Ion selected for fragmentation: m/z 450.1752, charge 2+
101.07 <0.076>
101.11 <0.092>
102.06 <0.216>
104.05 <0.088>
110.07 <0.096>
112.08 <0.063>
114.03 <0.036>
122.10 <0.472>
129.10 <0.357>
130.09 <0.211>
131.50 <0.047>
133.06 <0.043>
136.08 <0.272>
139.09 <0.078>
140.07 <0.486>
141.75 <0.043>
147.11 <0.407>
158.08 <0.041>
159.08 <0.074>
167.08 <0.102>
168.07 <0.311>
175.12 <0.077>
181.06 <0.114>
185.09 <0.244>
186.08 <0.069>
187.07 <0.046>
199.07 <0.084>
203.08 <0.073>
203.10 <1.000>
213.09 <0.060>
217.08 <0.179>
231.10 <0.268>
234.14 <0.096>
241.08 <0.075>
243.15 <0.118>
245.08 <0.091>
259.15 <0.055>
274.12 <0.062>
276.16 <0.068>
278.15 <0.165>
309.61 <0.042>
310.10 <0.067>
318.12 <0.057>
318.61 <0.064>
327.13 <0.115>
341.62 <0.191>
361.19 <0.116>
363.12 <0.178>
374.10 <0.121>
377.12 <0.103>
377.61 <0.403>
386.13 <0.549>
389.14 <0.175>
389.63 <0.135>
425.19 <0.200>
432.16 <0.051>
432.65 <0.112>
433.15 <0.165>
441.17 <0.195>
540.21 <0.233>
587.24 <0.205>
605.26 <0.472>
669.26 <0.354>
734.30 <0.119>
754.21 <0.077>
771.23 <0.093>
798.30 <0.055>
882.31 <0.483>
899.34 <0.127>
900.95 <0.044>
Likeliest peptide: TEEDM[+15.9949]MK (85%)
Chemical formula: C34H58N8O16S2; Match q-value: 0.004; Precursor neutral mass: 898.336 Da; Order taken from the database: none
Assigned peaks:
Imm-K	101.11
Imm-E	102.06
Imm-M	104.05
y1-H2O	129.10
y1-NH3	130.09
y1	147.11
a2	203.10
b2-H2O	213.09
b2	231.10
y2	278.15
y3-CH4SO	361.19
y3	425.19
prec-H2O^2+	441.17
y4	540.21
y5-CH4SO	605.26
y5	669.26
y6-CH4SO	734.30
y6	798.30

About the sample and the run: The proteins had been digested by trypsin. Which instrument? Q Exactive. Note that fragments of known charge are reported as if singly charged.